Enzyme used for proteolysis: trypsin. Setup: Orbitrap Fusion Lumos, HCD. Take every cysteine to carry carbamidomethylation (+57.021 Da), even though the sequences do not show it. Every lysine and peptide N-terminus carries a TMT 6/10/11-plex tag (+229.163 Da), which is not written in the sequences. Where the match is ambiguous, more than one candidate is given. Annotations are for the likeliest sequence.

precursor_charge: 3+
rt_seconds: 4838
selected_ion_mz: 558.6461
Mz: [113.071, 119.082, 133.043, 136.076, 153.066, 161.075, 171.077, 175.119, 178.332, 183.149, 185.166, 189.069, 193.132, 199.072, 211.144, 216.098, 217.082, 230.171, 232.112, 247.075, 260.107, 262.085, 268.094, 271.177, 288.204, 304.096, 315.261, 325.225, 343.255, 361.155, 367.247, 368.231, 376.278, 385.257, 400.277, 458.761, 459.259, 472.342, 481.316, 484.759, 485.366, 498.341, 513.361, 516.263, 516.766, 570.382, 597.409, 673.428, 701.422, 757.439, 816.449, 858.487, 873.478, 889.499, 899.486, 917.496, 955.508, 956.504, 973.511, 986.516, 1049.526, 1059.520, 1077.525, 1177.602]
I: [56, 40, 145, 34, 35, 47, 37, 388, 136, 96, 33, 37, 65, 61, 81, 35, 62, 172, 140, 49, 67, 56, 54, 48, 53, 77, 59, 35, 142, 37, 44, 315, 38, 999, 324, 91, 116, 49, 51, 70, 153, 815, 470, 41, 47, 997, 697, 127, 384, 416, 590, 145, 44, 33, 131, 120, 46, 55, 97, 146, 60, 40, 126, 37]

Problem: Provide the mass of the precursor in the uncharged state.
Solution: 1672.916 Da. Working: subtract the proton mass 1.00728 from the m/z, then multiply by 3.

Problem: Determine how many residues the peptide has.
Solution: It contains 13 residues.

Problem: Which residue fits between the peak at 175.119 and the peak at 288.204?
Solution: The residue matching the gap of 113.085 is leucine or isoleucine (L/I), residue mass 113.084.

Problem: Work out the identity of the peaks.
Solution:
m/z 133.043: C(cam) immonium
m/z 161.075: internal-GM-CO
m/z 175.119: y1
m/z 183.149: internal-IP-CO
m/z 189.069: internal-GM
m/z 193.132: y3^2+
m/z 199.072: internal-DT-H2O
m/z 211.144: internal-IP
m/z 217.082: internal-DT
m/z 230.171: tag ion
m/z 232.112: internal-CV-CO
m/z 247.075: internal-MD
m/z 260.107: internal-CV
m/z 262.085: internal-TC
m/z 271.177: y2-NH3
m/z 288.204: y2
m/z 304.096: internal-GMD
m/z 315.261: a1
m/z 343.255: b1
m/z 361.155: internal-TCV
m/z 367.247: y3-H2O
m/z 368.231: y3-NH3
m/z 385.257: y3
m/z 400.277: b2
m/z 481.316: y4-NH3
m/z 485.366: a3
m/z 498.341: y4
m/z 513.361: b3
m/z 570.382: b4
m/z 597.409: y5
m/z 673.428: a5
m/z 701.422: b5
m/z 757.439: y6
m/z 816.449: b6
m/z 858.487: y7
m/z 889.499: a7
m/z 899.486: b7-H2O
m/z 917.496: b7
m/z 955.508: y8-H2O
m/z 956.504: y8-H2O M+1
m/z 973.511: y8
m/z 1059.520: b8-H2O
m/z 1077.525: b8

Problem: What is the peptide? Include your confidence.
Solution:
1. LGIGMDTCVIPLR [high, 99%]

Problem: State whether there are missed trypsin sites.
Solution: Missed sites: 0.

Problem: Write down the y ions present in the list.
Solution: y1, y2, y3, y4, y5, y6, y7 and y8.

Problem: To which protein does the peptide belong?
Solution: Selenide, water dikinase 1 (SEPHS1, P49903), residues 64 to 76.

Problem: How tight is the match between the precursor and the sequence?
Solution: -2.5 ppm, based on a calculated m/z of 558.6475.